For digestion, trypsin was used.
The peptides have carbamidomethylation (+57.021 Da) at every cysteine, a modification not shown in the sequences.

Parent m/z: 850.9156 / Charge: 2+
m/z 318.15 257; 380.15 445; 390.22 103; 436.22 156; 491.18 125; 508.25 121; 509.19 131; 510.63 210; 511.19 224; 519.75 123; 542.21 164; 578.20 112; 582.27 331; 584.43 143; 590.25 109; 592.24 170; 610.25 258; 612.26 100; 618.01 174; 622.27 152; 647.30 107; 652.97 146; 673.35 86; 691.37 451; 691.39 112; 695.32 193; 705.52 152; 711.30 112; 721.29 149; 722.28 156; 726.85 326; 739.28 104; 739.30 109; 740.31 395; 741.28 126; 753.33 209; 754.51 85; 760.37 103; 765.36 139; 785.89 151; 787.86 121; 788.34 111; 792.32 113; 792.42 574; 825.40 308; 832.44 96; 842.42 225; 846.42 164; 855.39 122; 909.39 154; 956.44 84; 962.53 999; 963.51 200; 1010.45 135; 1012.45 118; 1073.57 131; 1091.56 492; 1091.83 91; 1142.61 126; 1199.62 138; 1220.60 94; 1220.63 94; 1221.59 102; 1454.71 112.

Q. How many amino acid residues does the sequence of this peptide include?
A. Peptide length = 15 residues.

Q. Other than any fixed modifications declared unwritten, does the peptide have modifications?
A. Modifications to report: none.

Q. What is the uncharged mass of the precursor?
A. 1699.817 Da = 2 × (m/z − 1.00728).

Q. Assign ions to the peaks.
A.
390.22 → y3+
691.37 → y6+
792.42 → y7+
962.53 → y9+
1091.56 → y10+
1220.60 → y11+
318.15 → b3+
610.25 → b5+
739.30 → b6+
909.39 → b8+
1010.45 → b9+
673.35 → y6-H2O+
1073.57 → y10-H2O+
726.85 → y13-H2O++
592.24 → b5-H2O+
721.29 → b6-H2O+
711.30 → a6+
1221.59 → y11+ M+1

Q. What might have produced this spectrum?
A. MVSYEEIGTSTIQSR
Conf.: 98%

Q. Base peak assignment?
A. The identity of the m/z 962.53 peak is y9+: the last 9 residues (IGTSTIQSR), charge 1+.

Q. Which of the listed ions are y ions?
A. y3, y6, y7, y9, y10 and y11.

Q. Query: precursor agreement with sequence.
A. The calculated m/z is 850.9116, so the error is +4.7 ppm.